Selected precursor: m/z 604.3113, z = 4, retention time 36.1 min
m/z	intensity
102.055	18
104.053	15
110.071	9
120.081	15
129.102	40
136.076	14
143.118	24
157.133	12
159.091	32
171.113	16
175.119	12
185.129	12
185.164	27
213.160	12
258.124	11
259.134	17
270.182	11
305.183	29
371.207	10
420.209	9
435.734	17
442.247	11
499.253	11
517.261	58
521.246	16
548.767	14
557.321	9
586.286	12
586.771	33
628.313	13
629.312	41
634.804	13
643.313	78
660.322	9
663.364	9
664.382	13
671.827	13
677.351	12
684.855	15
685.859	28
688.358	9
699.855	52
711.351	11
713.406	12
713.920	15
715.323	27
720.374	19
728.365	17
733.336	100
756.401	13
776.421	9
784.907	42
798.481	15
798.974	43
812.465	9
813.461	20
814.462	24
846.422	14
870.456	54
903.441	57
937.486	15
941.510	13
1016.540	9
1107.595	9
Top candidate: KNKWMAEHM(+15.99)LLLGIESPDGTK - uncertain, 55%; else KNKWM(+15.99)AEHMLLLGIESPDGTK - uncertain, 45%
Taxon: Akkermansia muciniphila
Precursor neutral mass: 2413.216 Da
Peaks accounted for, assuming the first: {"305.183": "y3+", "420.209": "y4+", "517.261": "y5+", "259.134": "y5++", "733.336": "y7+", "846.422": "y8+", "903.441": "y9+", "557.321": "b4+", "688.358": "b5+", "586.771": "b9++", "643.313": "b10++", "699.855": "b11++", "756.401": "b12++", "784.907": "b13++", "129.102": "y1-H2O+", "499.253": "y5-H2O+", "586.286": "y6-H2O+", "715.323": "y7-H2O+", "634.804": "b10-NH3++", "143.118": "int(LG-CO)", "171.113": "int(LG)", "102.055": "E immonium", "104.053": "M immonium", "110.071": "H immonium", "159.091": "W immonium"}

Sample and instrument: Origin (species): Akkermansia muciniphila ATCC BAA-835. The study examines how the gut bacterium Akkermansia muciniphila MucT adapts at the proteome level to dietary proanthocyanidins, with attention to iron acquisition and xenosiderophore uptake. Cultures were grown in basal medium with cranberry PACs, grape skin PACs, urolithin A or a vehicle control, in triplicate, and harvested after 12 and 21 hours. The sample: strain: MucT (ATCC BAA-835); material: cells; medium: basal medium; treatment: vehicle control; time: 12 h. Cleaved with trypsin. The peptide ions were fragmented by HCD; the mass spectrometer was Orbitrap Exploris 480.